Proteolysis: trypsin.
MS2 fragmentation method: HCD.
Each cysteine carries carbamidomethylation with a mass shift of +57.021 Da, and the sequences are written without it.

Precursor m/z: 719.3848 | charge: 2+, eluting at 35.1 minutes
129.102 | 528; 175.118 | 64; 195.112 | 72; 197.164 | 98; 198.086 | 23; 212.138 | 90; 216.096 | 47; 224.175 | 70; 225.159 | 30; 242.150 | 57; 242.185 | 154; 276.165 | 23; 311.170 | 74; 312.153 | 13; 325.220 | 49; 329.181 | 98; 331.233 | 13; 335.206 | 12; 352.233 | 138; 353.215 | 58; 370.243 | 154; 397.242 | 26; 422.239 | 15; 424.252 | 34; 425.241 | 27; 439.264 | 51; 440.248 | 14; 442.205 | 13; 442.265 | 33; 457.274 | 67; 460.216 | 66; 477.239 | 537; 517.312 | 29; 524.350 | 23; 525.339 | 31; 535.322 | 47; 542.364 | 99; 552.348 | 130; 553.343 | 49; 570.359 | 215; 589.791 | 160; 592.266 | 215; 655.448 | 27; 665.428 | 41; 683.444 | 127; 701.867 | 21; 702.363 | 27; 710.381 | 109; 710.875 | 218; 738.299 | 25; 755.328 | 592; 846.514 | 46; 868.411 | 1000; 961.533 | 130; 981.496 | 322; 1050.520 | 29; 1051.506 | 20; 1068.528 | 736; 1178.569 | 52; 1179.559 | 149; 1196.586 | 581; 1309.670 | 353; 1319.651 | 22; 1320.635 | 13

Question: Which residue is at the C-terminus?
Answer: R = arginine.

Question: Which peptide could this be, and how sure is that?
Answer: {"KLQSIIYDSNTR": "99%"}

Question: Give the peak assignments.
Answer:
y1	175.118
internal QS-H2O	198.086
internal QS	216.096
b2-H2O	224.175
b2-NH3	225.159
internal LQ	242.150
b2	242.185
y2	276.165
internal LQS-H2O	311.170
internal LQS	329.181
b3-H2O	352.233
b3-NH3	353.215
b3	370.243
b4-H2O	439.264
b4-NH3	440.248
internal LQSI	442.265
b4	457.274
y4-NH3	460.216
y4	477.239
a5	542.364
b5-H2O	552.348
b5	570.359
y10-H2O²⁺	589.791
y5	592.266
a6	655.448
b6-H2O	665.428
b6	683.444
prec-H2O²⁺	710.381
prec-NH3²⁺	710.875
y6-NH3	738.299
y6	755.328
y7	868.411
b8	961.533
y8	981.496
y9-H2O	1050.520
y9-NH3	1051.506
y9	1068.528
y10-H2O	1178.569
y10-NH3	1179.559
y10	1196.586
y11	1309.670

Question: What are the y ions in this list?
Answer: y1, y2, y4, y5, y6, y7, y8, y9, y10 and y11.

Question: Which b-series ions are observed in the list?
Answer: b2, b3, b4, b5, b6 and b8.

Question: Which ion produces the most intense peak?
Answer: mz=868.411; ion=y7; description=the last 7 residues (IYDSNTR), charge 1+